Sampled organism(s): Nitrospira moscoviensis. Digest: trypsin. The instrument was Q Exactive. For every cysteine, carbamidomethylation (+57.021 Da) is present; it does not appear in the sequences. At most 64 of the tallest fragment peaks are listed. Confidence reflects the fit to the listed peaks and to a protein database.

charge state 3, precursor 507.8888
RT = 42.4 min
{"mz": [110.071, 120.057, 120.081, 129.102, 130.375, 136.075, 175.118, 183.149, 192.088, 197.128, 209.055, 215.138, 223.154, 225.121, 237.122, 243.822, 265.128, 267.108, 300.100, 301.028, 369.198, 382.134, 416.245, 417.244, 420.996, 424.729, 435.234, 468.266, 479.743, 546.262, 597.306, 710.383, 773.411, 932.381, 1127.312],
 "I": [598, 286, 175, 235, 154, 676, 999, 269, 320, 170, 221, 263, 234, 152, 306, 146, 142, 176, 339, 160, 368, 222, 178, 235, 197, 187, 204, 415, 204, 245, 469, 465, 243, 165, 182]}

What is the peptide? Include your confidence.
[-17.0265]-QGMMDEHIEVGHR, 0.99

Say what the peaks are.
{"110.071": "immonium H", "175.118": "y1", "267.108": "internal EH", "300.100": "b3", "369.198": "y3", "382.134": "internal DEH", "468.266": "y4", "479.743": "y8-H2O++", "546.262": "y9++", "597.306": "y5"}